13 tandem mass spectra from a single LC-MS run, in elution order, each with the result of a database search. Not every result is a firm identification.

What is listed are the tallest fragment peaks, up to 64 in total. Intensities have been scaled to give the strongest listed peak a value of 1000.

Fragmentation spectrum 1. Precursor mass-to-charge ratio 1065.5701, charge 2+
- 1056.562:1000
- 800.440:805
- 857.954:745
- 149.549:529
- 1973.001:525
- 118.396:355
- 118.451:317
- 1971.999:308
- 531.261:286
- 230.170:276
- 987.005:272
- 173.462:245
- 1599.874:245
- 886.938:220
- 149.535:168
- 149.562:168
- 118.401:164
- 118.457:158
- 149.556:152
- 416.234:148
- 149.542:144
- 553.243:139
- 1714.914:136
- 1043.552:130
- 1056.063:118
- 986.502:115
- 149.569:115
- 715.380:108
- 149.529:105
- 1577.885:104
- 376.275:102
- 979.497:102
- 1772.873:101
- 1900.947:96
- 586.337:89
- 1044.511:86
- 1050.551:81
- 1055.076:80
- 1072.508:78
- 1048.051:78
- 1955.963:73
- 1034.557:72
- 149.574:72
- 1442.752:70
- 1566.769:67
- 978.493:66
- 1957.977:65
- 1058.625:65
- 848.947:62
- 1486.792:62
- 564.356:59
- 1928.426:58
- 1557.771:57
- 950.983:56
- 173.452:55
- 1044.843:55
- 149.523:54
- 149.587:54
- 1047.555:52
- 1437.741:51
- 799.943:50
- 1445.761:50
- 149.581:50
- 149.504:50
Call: (+229.16)-ADDLGK(+229.16)GGNEESTK(+229.16) + a sodium ion in place of a proton (+21.982 Da) (site open)
Posterior probability: 90%
What each peak is: 230.170 (cleaved tag), 376.275 (y1), 416.234 (b2), 531.261 (b3), 564.356 (y3), 715.380 (y4), 800.440 (y11++), 848.947 (y12-H2O++), 857.954 (y12++), 1056.562 (precursor-H2O++), 1058.625 (b6), 1072.508 (y8), 1486.792 (y10), 1566.769 (b11), 1599.874 (y11), 1714.914 (y12)

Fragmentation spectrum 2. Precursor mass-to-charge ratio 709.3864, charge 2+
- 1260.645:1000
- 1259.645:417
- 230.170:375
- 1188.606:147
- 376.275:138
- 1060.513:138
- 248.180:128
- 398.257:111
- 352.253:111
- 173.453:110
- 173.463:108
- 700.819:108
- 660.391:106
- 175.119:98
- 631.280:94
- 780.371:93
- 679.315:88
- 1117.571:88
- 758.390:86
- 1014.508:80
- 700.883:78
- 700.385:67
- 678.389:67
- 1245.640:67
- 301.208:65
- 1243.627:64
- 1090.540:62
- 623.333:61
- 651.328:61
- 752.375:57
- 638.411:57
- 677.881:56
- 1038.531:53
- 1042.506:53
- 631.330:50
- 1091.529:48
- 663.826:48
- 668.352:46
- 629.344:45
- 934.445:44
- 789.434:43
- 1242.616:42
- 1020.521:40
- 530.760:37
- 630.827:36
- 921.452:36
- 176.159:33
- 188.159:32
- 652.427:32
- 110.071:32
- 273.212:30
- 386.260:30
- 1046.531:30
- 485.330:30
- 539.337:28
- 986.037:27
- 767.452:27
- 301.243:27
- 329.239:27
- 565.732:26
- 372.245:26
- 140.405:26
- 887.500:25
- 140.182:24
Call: (+229.16)-AAQEEYVK(+229.16) plus a sodium ion in place of a proton (+21.982 Da), site not determined
Posterior probability: 40%
What each peak is: 230.170 (cleaved tag), 273.212 (a1), 301.208 (b1), 372.245 (b2), 376.275 (y1), 623.333 (a4), 638.411 (y3), 651.328 (b4), 700.385 (precursor-H2O++), 700.883 (precursor-NH3++), 752.375 (a5), 767.452 (y4), 780.371 (b5), 1014.508 (a7), 1042.506 (b7), 1046.531 (y6), 1117.571 (y7)

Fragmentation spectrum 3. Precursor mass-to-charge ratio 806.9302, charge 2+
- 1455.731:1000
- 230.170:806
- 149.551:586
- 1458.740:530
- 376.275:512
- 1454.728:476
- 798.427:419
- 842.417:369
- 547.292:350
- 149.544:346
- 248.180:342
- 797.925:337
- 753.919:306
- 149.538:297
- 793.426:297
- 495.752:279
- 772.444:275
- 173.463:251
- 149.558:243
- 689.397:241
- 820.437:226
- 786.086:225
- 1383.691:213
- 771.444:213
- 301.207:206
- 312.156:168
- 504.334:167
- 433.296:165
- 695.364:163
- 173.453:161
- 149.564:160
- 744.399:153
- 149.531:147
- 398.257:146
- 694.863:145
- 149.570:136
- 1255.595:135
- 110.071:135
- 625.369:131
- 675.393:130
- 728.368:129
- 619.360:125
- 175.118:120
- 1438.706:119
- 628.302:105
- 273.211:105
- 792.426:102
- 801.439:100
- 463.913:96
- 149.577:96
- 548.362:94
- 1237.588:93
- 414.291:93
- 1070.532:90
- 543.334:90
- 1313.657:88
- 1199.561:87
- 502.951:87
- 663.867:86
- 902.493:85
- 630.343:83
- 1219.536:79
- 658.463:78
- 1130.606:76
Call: (+229.16)-ALELDSNNEK(+229.16) with a sodium ion in place of a proton (+21.982 Da); the site is not settled
Posterior probability: 90%
What each peak is: 230.170 (cleaved tag), 273.211 (a1), 301.207 (b1), 376.275 (y1), 414.291 (b2), 543.334 (b3), 619.360 (y3), 793.426 (b5), 797.925 (precursor-H2O++), 798.427 (precursor-H2O++ M+1), 820.437 (y5), 1070.532 (y7), 1199.561 (y8), 1237.588 (b9)

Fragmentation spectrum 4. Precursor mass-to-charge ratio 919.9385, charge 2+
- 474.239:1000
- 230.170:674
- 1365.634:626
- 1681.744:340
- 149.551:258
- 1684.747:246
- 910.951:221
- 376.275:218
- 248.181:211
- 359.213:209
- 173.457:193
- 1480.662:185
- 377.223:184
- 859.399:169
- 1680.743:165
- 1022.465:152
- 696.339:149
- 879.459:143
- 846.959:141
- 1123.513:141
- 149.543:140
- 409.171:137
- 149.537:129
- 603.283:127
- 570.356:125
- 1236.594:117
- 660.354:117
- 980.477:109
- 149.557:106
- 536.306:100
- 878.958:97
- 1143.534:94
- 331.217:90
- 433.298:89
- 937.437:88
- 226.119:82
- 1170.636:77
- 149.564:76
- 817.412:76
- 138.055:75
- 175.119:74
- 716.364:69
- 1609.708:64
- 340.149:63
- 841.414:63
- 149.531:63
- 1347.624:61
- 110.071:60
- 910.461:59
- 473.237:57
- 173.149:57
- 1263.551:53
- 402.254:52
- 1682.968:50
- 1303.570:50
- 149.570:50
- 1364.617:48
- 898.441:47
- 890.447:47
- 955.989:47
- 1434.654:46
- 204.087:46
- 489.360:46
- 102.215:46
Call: (+229.16)-EN(+0.98)ELTYYC(+57.02)C(+57.02)K(+229.16)
Posterior probability: 99%
What each peak is: 230.170 (cleaved tag), 331.217 (a1), 359.213 (b1), 376.275 (y1), 474.239 (b2), 536.306 (y2), 603.283 (b3), 696.339 (y3), 716.364 (b4), 817.412 (b5), 859.399 (y4), 980.477 (b6), 1022.465 (y5), 1123.513 (y6), 1143.534 (b7), 1236.594 (y7), 1303.570 (b8), 1347.624 (y8-H2O), 1365.634 (y8), 1480.662 (y9)

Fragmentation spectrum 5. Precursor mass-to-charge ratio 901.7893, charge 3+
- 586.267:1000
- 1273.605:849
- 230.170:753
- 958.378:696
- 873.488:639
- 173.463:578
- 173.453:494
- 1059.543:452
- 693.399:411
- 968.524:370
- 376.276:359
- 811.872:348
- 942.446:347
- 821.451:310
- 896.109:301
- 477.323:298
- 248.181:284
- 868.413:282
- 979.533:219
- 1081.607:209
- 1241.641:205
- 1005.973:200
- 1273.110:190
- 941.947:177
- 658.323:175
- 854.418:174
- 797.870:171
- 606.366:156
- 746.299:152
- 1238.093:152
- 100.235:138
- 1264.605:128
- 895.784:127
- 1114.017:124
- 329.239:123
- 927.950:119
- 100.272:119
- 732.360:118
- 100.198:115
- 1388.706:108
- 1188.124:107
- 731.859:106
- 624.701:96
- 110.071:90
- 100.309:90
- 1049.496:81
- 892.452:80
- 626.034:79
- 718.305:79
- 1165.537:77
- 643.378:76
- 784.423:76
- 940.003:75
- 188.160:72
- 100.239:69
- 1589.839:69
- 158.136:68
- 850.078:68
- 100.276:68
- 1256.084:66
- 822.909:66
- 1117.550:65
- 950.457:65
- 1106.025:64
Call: (+229.16)-N(-17.03)GSDC(+57.02)PDK(+229.16)FC(+57.02)LFQSETK(+229.16)
Posterior probability: 35%
What each peak is: 230.170 (cleaved tag), 376.276 (y1), 477.323 (y2), 586.267 (b4), 606.366 (y3), 658.323 (b8++), 693.399 (y4), 718.305 (a5), 731.859 (b9++), 732.360 (b9++ M+1), 746.299 (b5), 811.872 (b10++), 821.451 (y5), 868.413 (b11++), 873.488 (y10++), 895.784 (precursor-H2O+++), 896.109 (precursor-NH3+++), 941.947 (b12++), 942.446 (b12++ M+1), 958.378 (b7), 968.524 (y6), 979.533 (y12++), 1005.973 (b13++), 1049.496 (b14++), 1059.543 (y13++), 1081.607 (y7), 1114.017 (b15++), 1241.641 (y8), 1388.706 (y9)

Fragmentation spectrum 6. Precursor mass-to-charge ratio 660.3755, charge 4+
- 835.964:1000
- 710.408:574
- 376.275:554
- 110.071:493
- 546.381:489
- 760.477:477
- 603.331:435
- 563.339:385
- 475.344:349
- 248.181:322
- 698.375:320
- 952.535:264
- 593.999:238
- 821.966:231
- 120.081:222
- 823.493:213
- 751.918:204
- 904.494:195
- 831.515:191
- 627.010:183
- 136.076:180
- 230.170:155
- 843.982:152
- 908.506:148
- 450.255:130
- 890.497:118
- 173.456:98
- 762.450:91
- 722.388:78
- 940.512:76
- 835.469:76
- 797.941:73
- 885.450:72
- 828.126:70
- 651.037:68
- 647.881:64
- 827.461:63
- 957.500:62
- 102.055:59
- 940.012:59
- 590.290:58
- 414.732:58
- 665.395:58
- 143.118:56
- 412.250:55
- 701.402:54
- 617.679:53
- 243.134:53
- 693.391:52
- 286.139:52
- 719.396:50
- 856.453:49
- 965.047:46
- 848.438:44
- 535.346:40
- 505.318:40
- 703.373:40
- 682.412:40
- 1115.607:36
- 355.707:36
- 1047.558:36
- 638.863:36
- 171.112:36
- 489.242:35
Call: no reliable match

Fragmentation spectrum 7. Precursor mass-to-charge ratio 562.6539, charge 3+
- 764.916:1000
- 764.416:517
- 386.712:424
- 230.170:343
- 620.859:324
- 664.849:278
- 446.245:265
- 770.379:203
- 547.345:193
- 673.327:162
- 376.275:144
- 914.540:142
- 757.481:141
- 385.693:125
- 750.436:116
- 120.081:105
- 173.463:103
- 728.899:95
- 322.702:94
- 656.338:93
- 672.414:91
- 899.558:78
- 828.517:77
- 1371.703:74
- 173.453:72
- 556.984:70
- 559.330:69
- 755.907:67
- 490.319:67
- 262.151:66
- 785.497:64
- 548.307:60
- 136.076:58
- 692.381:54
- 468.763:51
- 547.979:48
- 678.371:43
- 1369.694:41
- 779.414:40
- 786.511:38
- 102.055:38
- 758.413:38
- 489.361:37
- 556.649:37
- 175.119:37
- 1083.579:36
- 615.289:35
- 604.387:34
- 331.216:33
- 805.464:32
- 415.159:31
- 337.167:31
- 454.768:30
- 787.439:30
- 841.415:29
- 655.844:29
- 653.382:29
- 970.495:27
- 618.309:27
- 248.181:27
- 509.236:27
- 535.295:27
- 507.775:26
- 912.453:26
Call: (+229.16)-TDLLLEPYNK(+229.16) with a sodium ion in place of a proton (+21.982 Da); the site is not settled
Posterior probability: 90%
What each peak is: 136.076 (imm Y), 230.170 (cleaved tag), 331.216 (b1), 376.275 (y1), 446.245 (b2), 490.319 (y2), 507.775 (y6++), 556.649 (precursor-H2O+++), 556.984 (precursor-NH3+++), 559.330 (b3), 620.859 (y8++), 653.382 (y3), 672.414 (b4), 678.371 (y9++), 750.436 (y4), 785.497 (b5)

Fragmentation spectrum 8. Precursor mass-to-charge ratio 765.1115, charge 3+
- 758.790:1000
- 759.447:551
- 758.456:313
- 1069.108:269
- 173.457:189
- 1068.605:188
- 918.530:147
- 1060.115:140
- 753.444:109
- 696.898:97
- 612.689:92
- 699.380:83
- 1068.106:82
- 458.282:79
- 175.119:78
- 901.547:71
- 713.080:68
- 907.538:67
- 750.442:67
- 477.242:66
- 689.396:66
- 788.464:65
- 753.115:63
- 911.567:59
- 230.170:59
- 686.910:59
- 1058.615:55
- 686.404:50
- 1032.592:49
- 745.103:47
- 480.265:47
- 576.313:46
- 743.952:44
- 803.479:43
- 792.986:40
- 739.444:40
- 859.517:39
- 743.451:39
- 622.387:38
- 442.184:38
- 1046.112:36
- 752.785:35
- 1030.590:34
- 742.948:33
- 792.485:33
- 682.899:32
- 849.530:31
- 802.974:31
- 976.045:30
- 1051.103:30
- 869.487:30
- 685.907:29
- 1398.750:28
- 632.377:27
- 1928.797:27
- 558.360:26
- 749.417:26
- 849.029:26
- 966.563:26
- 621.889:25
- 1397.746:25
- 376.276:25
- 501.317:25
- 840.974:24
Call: none found

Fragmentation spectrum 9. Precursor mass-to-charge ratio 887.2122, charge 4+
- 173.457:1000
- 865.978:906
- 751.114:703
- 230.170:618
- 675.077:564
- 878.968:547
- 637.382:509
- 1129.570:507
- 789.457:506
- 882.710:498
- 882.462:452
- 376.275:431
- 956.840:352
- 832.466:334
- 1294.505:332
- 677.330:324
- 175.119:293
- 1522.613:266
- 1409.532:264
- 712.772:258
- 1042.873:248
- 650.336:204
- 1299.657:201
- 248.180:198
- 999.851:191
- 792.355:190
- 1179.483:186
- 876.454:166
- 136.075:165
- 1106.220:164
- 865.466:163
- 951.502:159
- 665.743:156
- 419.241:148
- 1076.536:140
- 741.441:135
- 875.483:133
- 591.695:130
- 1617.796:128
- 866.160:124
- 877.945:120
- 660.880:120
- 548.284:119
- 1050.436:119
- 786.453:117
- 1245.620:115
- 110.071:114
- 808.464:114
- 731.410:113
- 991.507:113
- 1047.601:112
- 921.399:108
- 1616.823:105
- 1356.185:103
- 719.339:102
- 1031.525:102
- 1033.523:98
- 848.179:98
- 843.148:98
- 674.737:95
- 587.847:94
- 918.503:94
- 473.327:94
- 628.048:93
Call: (+229.16)-ETIK(+229.16)ENIK(+229.16)EHLLDDEEEDEEIMR picked at isotope +1
Posterior probability: 85%
Runners-up: (+229.16)-ETIK(+229.16)EN(+0.98)IK(+229.16)EHLLDDEEEDEEIMR 15%
What each peak is (top candidate): 110.071 (imm H), 175.119 (y1), 230.170 (cleaved tag), 419.241 (y3), 548.284 (y4), 591.695 (b9+++), 637.382 (b10+++), 675.077 (b11+++), 677.330 (y5), 712.772 (b12+++), 751.114 (b13+++), 789.457 (b14+++), 792.355 (y6), 832.466 (b15+++), 875.483 (b16+++), 882.462 (precursor-H2O++++), 882.710 (precursor-NH3++++), 918.503 (b17+++), 921.399 (y7), 956.840 (b18+++), 991.507 (y20+++), 999.851 (b19+++), 1042.873 (b20+++), 1050.436 (y8), 1179.483 (y9), 1294.505 (y10), 1409.532 (y11), 1522.613 (y12)

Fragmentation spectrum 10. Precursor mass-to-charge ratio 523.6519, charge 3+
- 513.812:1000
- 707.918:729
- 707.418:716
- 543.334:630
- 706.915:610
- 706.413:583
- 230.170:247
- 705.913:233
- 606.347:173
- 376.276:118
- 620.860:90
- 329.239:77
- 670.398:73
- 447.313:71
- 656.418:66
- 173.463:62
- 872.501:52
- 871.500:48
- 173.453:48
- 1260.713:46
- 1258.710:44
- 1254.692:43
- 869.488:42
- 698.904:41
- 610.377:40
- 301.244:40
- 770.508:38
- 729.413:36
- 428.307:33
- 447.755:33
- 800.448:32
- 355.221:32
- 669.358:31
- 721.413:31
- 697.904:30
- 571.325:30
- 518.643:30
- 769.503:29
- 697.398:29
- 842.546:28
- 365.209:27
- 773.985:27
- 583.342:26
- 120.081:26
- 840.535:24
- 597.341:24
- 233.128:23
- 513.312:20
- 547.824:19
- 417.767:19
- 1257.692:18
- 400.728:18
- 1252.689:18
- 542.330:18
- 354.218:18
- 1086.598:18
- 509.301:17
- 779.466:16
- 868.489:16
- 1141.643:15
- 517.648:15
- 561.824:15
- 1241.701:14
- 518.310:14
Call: unassigned

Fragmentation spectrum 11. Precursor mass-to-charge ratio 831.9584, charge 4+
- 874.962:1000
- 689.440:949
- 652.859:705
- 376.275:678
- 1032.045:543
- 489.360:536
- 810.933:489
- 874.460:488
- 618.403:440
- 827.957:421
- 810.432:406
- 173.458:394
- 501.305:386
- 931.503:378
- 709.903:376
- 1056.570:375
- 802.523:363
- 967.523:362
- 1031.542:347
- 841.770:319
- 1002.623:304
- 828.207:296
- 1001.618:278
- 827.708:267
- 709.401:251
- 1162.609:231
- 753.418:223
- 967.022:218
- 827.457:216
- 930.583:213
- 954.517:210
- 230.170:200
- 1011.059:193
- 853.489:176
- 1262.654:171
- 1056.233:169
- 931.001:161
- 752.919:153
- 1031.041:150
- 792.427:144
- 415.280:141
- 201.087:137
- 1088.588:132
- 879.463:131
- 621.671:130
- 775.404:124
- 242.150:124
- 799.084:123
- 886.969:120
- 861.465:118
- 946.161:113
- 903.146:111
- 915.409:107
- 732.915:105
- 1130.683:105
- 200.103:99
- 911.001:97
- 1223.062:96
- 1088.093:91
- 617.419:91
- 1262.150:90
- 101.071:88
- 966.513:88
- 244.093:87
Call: (+229.16)-K(+229.16)LEGDSTDLSDQIAELQAQIAELK(+229.16), carrying a sodium ion in place of a proton (+21.982 Da) at an undetermined site
Posterior probability: 90%
What each peak is: 101.071 (imm Q), 200.103 (internal-QA), 201.087 (internal-AE), 230.170 (cleaved tag), 242.150 (internal-QI), 244.093 (internal-DQ), 376.275 (y1), 415.280 (b3++), 489.360 (y2), 501.305 (b5++), 618.403 (y3), 652.859 (b8++), 689.440 (y4), 709.401 (b9++), 709.903 (b9++ M+1), 732.915 (y11++), 752.919 (b10++), 753.418 (b10++ M+1), 802.523 (y5), 810.432 (b11++), 810.933 (b11++ M+1), 827.457 (precursor-H2O++++), 827.708 (precursor-NH3++++), 827.957 (precursor-NH3++++ M+1), 828.207 (precursor-NH3++++ M+2), 853.489 (y13++), 874.460 (b12++), 874.962 (b12++ M+1), 911.001 (y14++), 930.583 (y6), 931.001 (b13++), 954.517 (y15++), 966.513 (b14++), 1011.059 (y16++), 1162.609 (b17++), 1262.150 (b19++), 1262.654 (b19++ M+1)

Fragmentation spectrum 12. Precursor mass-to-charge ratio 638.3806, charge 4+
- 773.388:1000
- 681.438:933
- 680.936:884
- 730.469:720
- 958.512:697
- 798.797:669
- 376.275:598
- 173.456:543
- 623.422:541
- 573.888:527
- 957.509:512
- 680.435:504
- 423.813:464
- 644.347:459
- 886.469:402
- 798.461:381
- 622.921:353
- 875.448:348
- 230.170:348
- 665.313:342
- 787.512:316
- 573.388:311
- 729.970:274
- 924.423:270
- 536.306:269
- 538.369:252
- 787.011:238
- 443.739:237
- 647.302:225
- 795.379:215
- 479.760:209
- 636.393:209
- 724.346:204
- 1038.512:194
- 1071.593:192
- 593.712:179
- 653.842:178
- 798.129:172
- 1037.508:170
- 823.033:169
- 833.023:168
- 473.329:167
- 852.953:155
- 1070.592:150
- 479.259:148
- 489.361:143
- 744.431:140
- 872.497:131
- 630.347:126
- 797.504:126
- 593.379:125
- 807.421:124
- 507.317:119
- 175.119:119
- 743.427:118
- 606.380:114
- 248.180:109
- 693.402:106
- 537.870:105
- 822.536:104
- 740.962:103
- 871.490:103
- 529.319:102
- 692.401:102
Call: (+229.16)-DLADELALVDVALDK(+229.16)LK(+229.16) + a sodium ion in place of a proton (+21.982 Da) (site open)
Posterior probability: 90%
What each peak is: 230.170 (cleaved tag), 376.275 (y1), 423.813 (y3++), 489.361 (y2), 529.319 (b3), 537.870 (y5++), 573.388 (y6++), 593.379 (y12+++), 593.712 (y12+++ M+1), 622.921 (y7++), 623.422 (y7++ M+1), 636.393 (y13+++), 644.347 (b4), 740.962 (y9++), 773.388 (b5), 797.504 (y10++), 833.023 (y11++), 886.469 (b6), 957.509 (b7), 1070.592 (b8), 1071.593 (b8 M+1)

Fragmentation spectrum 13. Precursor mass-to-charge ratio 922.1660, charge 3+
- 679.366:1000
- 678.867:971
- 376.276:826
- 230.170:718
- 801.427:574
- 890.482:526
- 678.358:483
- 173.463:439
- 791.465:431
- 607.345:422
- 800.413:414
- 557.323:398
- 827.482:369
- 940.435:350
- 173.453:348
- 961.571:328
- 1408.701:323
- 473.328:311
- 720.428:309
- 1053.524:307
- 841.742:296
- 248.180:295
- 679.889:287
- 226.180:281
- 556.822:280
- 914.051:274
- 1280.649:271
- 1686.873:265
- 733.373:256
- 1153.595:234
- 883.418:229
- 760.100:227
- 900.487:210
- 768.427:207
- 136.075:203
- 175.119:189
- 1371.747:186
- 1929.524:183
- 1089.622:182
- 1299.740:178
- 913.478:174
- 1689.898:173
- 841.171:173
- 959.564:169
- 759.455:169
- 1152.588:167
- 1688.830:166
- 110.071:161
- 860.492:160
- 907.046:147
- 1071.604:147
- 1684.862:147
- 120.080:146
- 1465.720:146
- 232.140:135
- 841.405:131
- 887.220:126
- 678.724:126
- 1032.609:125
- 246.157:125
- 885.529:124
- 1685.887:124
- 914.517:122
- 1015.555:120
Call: (+229.16)-NFYGGN(+0.98)GIVGAQGPLGAGIALAC(+57.02)K(+229.16)
Posterior probability: 80%
Runners-up: (+229.16)-N(+0.98)FYGGNGIVGAQGPLGAGIALAC(+57.02)K(+229.16) 20%
What each peak is (top candidate): 120.080 (imm F), 136.075 (imm Y), 230.170 (cleaved tag), 376.276 (y1), 607.345 (y3), 720.428 (y4), 791.465 (y5), 883.418 (b6), 940.435 (b7), 961.571 (y7), 1032.609 (y8), 1053.524 (b8), 1089.622 (y9), 1152.588 (b9), 1153.595 (b9 M+1), 1280.649 (b11), 1408.701 (b12), 1465.720 (b13)

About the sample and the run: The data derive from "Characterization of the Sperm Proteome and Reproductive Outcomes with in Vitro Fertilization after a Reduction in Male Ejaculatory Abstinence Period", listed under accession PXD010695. Biological source: Homo sapiens. The study asks why semen from a short ejaculatory abstinence gives better sperm quality and IVF outcomes. Normal men gave a semen sample after 3–7 days of abstinence and a second one after 1–3 hours, and sperm proteomes and protein lysine modifications were compared between the two abstinence periods. Sample conditions: material: sperm from semen; clinical group: normal. The proteins had been digested by trypsin. How were the spectra acquired? On Orbitrap Fusion, using HCD.